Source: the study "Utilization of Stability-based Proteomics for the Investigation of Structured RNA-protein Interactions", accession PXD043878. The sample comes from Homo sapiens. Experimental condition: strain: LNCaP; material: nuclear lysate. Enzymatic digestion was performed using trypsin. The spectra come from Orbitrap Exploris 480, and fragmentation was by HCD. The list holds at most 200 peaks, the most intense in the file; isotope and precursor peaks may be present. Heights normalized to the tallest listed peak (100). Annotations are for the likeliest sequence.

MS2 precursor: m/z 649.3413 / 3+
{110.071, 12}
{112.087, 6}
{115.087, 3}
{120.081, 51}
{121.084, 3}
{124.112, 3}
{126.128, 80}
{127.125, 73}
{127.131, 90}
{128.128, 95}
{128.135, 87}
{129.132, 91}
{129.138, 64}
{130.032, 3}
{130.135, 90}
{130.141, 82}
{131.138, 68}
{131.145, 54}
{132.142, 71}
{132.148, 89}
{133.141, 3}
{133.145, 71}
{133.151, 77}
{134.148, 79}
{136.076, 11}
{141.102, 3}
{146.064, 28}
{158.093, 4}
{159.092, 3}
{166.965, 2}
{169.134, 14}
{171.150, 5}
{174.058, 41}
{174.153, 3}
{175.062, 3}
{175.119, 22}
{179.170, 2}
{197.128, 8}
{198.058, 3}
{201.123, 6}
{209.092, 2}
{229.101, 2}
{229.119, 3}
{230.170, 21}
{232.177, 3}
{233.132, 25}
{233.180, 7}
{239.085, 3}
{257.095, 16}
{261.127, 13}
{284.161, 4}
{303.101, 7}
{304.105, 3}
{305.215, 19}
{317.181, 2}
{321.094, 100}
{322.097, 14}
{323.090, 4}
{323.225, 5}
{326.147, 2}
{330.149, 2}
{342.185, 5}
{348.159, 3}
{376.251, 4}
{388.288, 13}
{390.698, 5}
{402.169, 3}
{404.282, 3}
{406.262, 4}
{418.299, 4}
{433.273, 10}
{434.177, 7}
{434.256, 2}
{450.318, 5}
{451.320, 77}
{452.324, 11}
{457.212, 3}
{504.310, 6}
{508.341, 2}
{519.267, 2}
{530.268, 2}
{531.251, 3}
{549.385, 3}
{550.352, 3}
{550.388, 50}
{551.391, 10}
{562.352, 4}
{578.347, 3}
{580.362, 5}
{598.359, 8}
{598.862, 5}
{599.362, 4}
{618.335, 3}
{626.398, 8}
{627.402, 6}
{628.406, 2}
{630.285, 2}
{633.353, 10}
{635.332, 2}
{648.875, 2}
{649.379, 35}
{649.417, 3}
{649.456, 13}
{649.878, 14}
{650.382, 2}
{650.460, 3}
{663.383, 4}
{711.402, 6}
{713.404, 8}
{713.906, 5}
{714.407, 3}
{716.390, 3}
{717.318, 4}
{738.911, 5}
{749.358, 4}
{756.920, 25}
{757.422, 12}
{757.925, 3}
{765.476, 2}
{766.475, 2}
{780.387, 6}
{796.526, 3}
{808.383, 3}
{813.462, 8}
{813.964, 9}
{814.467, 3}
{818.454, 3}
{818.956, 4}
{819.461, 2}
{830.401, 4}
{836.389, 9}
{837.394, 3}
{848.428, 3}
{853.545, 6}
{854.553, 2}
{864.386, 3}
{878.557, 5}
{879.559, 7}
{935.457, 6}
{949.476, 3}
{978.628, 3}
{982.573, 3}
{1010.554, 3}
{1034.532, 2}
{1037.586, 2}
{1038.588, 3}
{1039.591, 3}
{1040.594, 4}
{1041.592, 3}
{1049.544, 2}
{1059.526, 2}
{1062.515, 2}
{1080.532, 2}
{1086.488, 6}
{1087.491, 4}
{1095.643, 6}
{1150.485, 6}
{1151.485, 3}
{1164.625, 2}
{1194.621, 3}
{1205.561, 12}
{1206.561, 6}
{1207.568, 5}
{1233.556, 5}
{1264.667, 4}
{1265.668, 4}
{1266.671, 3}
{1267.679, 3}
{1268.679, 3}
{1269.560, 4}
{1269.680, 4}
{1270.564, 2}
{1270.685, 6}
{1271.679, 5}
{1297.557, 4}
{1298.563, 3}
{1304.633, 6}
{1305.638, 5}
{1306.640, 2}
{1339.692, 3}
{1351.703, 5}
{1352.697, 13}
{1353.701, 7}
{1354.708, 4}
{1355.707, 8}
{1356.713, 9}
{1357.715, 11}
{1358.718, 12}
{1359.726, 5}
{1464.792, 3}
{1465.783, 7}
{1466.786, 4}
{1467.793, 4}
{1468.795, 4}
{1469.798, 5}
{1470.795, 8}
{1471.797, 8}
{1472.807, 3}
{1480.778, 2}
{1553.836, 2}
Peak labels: 112.087 imm. R-NH3, 120.081 imm. F, 121.084 imm. F M+1, 126.128 tag reporter, 127.125 tag reporter, 127.131 tag reporter, 128.128 tag reporter, 128.135 tag reporter, 129.132 tag reporter, 129.138 tag reporter, 130.135 tag reporter, 130.141 tag reporter, 131.138 tag reporter, 131.145 tag reporter, 132.142 tag reporter, 132.148 tag reporter, 133.141 tag reporter, 133.145 tag reporter, 133.151 tag reporter, 134.148 tag reporter, 146.064 a1+, 174.058 b1+, 175.062 b1+ M+1, 201.123 internal-LS, 233.132 internal-M[Oxidation]L-CO, 257.095 b2-CH4SO+, 261.127 internal-M[Oxidation]L, 305.215 intact tag, 321.094 b2+, 322.097 b2+ M+1, 330.149 internal-M[Oxidation]LS-H2O, 348.159 internal-M[Oxidation]LS, 434.177 b3+, 451.320 y1+, 452.324 y1+ M+1, 457.212 b4-CH4SO+, 550.388 y2+, 551.391 y2+ M+1, 598.359 y8++, 598.862 y8++ M+1, 599.362 y8++ M+2, 713.404 y10++, 713.906 y10++ M+1, 714.407 y10++ M+2, 756.920 y11++, 757.422 y11++ M+1, 757.925 y11++ M+2, 796.526 y4+, 813.462 y12++, 813.964 y12++ M+1, 814.467 y12++ M+2, 853.545 y5+, 854.553 y5+ M+1, 1086.488 b10-CH4SO+, 1087.491 b10-CH4SO+ M+1, 1150.485 b10+, 1151.485 b10+ M+1, 1233.556 b11-CH4SO+, 1269.560 a11+, 1270.564 a11+ M+1, 1297.557 b11+, 1298.563 b11+ M+1
Putative peptide: [Acetyl]-MM[Oxidation]LSTEGREGFVVK[TMTpro]
Posterior probability: 95%
Modified residues: acetylation on the N-terminus, oxidation on M2 and a TMTpro tag on K14 | Mass error: +2.4 ppm | Species: Homo sapiens | Neutral mass: 1945.002 Da